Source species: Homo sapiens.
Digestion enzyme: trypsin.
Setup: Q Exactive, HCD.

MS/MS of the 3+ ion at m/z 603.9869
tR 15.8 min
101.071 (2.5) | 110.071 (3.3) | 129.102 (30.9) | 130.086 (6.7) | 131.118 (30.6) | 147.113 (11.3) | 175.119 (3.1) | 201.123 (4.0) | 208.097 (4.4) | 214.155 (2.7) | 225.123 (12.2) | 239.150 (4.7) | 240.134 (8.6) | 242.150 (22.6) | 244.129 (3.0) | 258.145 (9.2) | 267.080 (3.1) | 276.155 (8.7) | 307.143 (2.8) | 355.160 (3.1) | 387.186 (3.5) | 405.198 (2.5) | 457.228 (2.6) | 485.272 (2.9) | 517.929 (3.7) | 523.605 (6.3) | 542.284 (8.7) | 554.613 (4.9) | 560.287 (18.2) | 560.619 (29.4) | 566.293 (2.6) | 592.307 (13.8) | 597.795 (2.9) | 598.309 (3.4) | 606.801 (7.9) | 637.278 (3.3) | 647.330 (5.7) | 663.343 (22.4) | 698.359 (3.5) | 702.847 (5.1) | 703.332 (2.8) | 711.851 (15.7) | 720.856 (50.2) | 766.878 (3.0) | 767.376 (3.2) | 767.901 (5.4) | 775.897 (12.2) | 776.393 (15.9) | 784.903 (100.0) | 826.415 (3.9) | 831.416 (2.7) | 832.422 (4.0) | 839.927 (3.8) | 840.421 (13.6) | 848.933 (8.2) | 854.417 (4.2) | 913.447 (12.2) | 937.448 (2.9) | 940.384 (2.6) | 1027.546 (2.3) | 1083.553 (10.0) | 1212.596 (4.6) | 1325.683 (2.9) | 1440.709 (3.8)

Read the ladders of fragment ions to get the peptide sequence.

With a charge of 3+, the precursor at m/z 603.9869 amounts to 1808.939 Da as a neutral molecule.

Beginning at water plus a proton (19.018), read the y ions from the C-terminus:
y1 147.113: +128.095 = K
y2 276.155: +129.042 = E
y3 405.198: +129.043 = E
y5 698.359: +293.161 = perhaps H + R (order unknown)
y6 826.415: +128.056 = Q
y7 913.447: +87.032 = S
y9 1083.553: +170.106 = perhaps A + V, or G + L/I (order unknown)
y10 1212.596: +129.043 = E
y11 1325.683: +113.087 = L/I
y12 1440.709: +115.026 = D
Between the last y ion and the whole peptide (MH+): 369.24 = an unresolved gap

Take a proton (1.007) as the start and read the b series from the N-terminus:
b2 242.150: +241.143 = perhaps L/I + Q (order unknown)
b4 485.272: +243.122 = perhaps D + K, or R + S (order unknown)

Joining the ladders at b 242.150 and y 1440.709: 128.09 = K

Partial sequence: [241.143 Da]KDLE[170.106 Da]SQ[293.161 Da]EEK. L is written for L/I.

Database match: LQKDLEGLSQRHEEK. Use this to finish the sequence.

241.143 = LQ (calculated 241.143)
170.106 = GL (calculated 170.106)
293.161 = RH (calculated 293.160)
Its calculated mass is 1808.938 Da, and the precursor gives 1808.939.

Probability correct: 0.99
Annotation: 101.071 [immonium Q], 110.071 [immonium H], 129.102 [y1-H2O], 130.086 [y1-NH3], 147.113 [y1], 201.123 [int. LS], 214.155 [a2], 225.123 [b2-NH3], 242.150 [b2], 244.129 [int. KD], 258.145 [y2-H2O], 276.155 [y2], 387.186 [y3-H2O], 405.198 [y3], 457.228 [y7^2], 485.272 [b4], 523.605 [y13^3], 542.284 [y9^2], 566.293 [y14^3], 597.795 [y10-H2O^2], 598.309 [precursor-NH3^3], 606.801 [y10^2], 663.343 [y11^2], 698.359 [y5], 711.851 [y12-H2O^2], 720.856 [y12^2], 767.901 [b13^2], 775.897 [y13-H2O^2], 776.393 [y13-NH3^2], 784.903 [y13^2], 826.415 [y6], 832.422 [b14^2], 839.927 [y14-H2O^2], 840.421 [y14-NH3^2], 848.933 [y14^2], 913.447 [y7], 1083.553 [y9], 1212.596 [y10], 1325.683 [y11], 1440.709 [y12]